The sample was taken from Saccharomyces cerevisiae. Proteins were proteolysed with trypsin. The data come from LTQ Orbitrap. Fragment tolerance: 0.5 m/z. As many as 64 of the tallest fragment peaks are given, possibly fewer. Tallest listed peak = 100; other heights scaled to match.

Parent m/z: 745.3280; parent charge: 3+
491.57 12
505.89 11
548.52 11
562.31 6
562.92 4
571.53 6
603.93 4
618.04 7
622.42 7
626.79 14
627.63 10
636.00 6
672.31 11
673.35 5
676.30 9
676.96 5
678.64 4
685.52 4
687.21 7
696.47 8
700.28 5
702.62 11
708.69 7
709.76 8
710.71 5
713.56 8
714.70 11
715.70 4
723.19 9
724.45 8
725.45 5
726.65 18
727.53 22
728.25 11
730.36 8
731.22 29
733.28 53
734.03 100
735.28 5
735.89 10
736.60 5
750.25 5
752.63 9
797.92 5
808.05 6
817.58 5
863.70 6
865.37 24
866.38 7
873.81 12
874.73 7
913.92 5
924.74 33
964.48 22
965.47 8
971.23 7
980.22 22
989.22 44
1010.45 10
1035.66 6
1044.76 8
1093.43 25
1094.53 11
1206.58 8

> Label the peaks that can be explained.
603.93 -> y10 2+; 622.42 -> y5; 626.79 -> b10-H2O 2+; 636.00 -> b10 2+; 672.31 -> y11 2+; 676.30 -> b11-H2O 2+; 685.52 -> b11 2+; 702.62 -> y17 3+; 731.22 -> b6; 733.28 -> y6-NH3; 734.03 -> b12-H2O 2+; 750.25 -> y6; 752.63 -> y12 2+; 865.37 -> y7; 866.38 -> y7 13C; 873.81 -> y14 2+; 924.74 -> y15 2+; 964.48 -> y8; 965.47 -> y8 13C; 980.22 -> b16 2+ or y16-H2O 2+; 989.22 -> y16 2+; 1010.45 -> b8-H2O; 1044.76 -> b17 2+; 1093.43 -> y9; 1094.53 -> y9 13C; 1206.58 -> y10

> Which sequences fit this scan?
EKETNEC[Carbamidomethyl]HIEVDQMTNEK (99%)

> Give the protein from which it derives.
Regulator of Ty1 transposition protein 107 (RTT107, P38850), residues 671 to 688.

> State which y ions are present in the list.
y5, y6, y7, y8, y9, y10, y11, y12, y14, y15, y16 and y17.

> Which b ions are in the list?
b6, b10, b11 and b17.

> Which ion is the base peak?
The ion at m/z 734.03 is b12-H2O 2+, corresponding to the first 12 residues (EKETNECHIEVD), charge 2+ after loss of water.